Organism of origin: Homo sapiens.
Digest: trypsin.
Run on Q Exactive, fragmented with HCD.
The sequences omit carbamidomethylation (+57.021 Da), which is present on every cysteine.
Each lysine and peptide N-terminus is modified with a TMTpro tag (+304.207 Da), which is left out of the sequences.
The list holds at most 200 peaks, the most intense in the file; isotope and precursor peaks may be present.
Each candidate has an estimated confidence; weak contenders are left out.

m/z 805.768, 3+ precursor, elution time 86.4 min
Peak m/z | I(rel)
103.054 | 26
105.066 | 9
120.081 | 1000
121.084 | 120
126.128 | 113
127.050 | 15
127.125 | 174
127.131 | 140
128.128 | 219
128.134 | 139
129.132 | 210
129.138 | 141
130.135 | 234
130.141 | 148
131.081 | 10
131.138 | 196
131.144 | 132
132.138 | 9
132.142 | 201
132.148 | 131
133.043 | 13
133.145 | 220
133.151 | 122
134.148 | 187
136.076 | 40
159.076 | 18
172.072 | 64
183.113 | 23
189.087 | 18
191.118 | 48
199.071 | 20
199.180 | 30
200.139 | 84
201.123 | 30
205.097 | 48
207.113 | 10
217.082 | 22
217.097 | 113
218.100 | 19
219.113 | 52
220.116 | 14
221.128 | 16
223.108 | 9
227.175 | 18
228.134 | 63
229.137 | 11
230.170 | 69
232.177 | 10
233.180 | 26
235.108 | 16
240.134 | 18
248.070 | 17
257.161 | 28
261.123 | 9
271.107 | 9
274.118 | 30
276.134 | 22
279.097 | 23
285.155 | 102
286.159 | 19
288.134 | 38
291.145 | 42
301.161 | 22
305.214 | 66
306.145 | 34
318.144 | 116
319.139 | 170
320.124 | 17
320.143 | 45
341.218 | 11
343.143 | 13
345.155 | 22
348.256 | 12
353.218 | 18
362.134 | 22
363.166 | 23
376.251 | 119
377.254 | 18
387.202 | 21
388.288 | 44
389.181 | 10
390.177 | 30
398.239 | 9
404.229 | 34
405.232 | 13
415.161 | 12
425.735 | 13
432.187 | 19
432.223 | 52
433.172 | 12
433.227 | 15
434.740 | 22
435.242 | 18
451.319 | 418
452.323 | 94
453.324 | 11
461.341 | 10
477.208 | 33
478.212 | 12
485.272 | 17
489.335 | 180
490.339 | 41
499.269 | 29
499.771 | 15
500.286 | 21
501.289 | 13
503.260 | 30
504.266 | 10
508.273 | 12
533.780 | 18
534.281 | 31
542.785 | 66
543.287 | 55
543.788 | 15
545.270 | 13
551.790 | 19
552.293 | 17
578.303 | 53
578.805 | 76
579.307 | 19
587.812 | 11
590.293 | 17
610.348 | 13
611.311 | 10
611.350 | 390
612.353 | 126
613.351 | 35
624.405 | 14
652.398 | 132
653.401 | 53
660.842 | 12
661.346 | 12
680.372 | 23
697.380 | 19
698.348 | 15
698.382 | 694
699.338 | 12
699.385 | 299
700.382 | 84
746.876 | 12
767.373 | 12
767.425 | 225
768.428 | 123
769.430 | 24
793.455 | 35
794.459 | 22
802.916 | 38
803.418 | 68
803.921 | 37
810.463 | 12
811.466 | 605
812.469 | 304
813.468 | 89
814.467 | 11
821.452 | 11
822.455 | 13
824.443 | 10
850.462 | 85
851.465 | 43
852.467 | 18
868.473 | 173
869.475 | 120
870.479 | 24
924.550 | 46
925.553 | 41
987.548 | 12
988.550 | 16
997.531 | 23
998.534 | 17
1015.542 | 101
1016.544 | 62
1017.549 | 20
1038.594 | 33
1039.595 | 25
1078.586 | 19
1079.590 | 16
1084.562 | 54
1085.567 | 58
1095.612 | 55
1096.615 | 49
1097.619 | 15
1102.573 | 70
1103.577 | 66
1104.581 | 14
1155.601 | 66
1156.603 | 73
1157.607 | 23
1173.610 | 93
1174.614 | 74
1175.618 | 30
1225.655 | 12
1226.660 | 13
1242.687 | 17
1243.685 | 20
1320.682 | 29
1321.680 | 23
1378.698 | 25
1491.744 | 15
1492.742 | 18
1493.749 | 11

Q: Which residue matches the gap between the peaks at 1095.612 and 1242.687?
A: Peak-to-peak difference 147.075; matches phenylalanine (F), residue mass 147.068.

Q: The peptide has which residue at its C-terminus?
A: Lysine [K].

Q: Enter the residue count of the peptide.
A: It has 16 residues.

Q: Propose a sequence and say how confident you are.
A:
1) ALYDTFSAFGNILSCK (confidence 0.99)

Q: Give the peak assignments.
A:
120.081 → immonium F
698.382 → y3
811.466 → y4
451.319 → y1
611.350 → y2
812.469 → y4 isotope
699.385 → y3 isotope
130.135 → reporter ion
767.425 → b4
133.145 → reporter ion
128.128 → reporter ion
129.132 → reporter ion
132.142 → reporter ion
131.138 → reporter ion
134.148 → reporter ion
489.335 → b2
127.125 → reporter ion
868.473 → b5
319.139 → FGN internal
130.141 → reporter ion
129.138 → reporter ion
127.131 → reporter ion
128.134 → reporter ion
131.144 → reporter ion
652.398 → b3
132.148 → reporter ion
612.353 → y2 isotope
768.428 → b4 isotope
133.151 → reporter ion
869.475 → b5 isotope
121.084 → immonium F isotope
376.251 → b1
217.097 → FS-H2O internal
126.128 → reporter ion
285.155 → GNI internal
1015.542 → b6
452.323 → y1 isotope
1173.610 → b8
813.468 → y4 2nd isotope
850.462 → b5-H2O
200.139 → NI-CO internal
700.382 → y3 2nd isotope
1174.614 → b8 isotope
1156.603 → b8-H2O isotope
1102.573 → b7
1103.577 → b7 isotope
1155.601 → b8-H2O
305.214 → intact tag
172.072 → GN internal
228.134 → NI internal
1016.544 → b6 isotope
1085.567 → b7-H2O isotope
1095.612 → y7
1084.562 → b7-H2O
653.401 → b3 isotope
219.113 → AF internal
432.223 → FGNI internal
1096.615 → y7 isotope
205.097 → FG internal
191.118 → AF-CO internal
924.550 → y5
320.143 → FGN internal isotope
851.465 → b5-H2O isotope
490.339 → b2 isotope
925.553 → y5 isotope
136.076 → immonium Y
288.134 → FSA-H2O internal
613.351 → y2 2nd isotope
793.455 → y4-H2O
306.145 → FSA internal
1038.594 → y6
201.123 → LS internal
390.177 → AFGN internal
199.180 → IL-CO internal
1175.618 → b8 2nd isotope
1320.682 → b9
1039.595 → y6 isotope
769.430 → b4 2nd isotope
870.479 → b5 2nd isotope
1157.607 → b8-H2O 2nd isotope
997.531 → b6-H2O
183.113 → LS-H2O internal
279.097 → YD internal
363.166 → SAFG internal
1321.680 → b9 isotope
680.372 → y3-H2O
794.459 → y4-H2O isotope
276.134 → AFG internal
217.082 → DT internal
1017.549 → b6 2nd isotope
199.071 → DT-H2O internal
1243.685 → y8 isotope
1078.586 → y7-NH3
218.100 → FS-H2O internal isotope
286.159 → GNI internal isotope
852.467 → b5-H2O 2nd isotope
227.175 → IL internal
377.254 → b1 isotope
1492.742 → b11 isotope
189.087 → DT-CO internal
159.076 → SA internal
1242.687 → y8
248.070 → SC internal
998.534 → b6-H2O isotope
1079.590 → y7-NH3 isotope
235.108 → FS internal
1097.619 → y7 2nd isotope
433.227 → FGNI internal isotope
1491.744 → b11
1104.581 → b7 2nd isotope
220.116 → AF internal isotope
624.405 → a3
1226.660 → y8-NH3 isotope
133.043 → immonium C(cam)
1225.655 → y8-NH3
348.256 → a1
987.548 → a6
1493.749 → b11 2nd isotope
814.467 → y4 3rd isotope
229.137 → NI internal isotope
453.324 → y1 2nd isotope
341.218 → NIL internal
131.081 → SA-CO internal
461.341 → a2
207.113 → FS-CO internal
132.138 → reporter ion
398.239 → GNIL internal

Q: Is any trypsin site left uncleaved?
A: None were missed.